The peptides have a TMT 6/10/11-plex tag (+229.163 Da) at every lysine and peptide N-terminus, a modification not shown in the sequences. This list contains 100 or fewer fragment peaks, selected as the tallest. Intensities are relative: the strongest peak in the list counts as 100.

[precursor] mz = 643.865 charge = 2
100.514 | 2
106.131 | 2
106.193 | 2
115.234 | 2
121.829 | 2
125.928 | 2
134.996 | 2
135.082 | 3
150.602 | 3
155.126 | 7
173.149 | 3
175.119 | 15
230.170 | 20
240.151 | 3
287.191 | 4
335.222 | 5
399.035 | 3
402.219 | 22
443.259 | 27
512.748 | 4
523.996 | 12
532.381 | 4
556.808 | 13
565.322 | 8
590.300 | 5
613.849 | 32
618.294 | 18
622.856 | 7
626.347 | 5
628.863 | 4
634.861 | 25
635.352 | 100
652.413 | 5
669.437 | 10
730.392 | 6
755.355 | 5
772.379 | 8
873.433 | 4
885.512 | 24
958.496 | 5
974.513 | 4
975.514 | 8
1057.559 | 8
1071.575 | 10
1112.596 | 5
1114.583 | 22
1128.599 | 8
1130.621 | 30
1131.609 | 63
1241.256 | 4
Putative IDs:
1. GDSEHKR (confidence 95%)
Mods: only the fixed ones | Formula: C48[13C]8H93N15[15N]2O17 | Theoretical neutral mass: 1285.7144 Da | Intensity explained: 50% | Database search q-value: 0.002 | From protein: Myosin-9 (MYH9, Q258K2) | Residues: 1241-1247 | Precursor neutral mass: 1285.715 Da | Order not fixed by the main ion series: S3-E4
Peaks accounted for: [(175.12, "y1"), (230.17, "intact tag"), (287.19, "b1"), (402.22, "b2"), (443.26, "y5^2"), (532.38, "y2"), (556.81, "b6^2"), (590.30, "a4"), (618.29, "b4"), (634.86, "precursor-H2O^2"), (635.35, "precursor-NH3^2"), (652.41, "y3-NH3"), (669.44, "y3"), (755.36, "b5"), (885.51, "y5")]

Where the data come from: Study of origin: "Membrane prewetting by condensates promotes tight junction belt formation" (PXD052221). The sample comes from Canis lupus familiaris. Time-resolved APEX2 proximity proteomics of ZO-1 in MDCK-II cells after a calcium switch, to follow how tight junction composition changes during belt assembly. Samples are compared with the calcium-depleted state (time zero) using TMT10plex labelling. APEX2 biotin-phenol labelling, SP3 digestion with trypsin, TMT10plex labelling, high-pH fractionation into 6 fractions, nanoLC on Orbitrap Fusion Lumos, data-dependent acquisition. Conditions of this sample: strain: MDCK-II. The protein sample was treated with trypsin for digestion. The spectra were recorded on Orbitrap Fusion Lumos.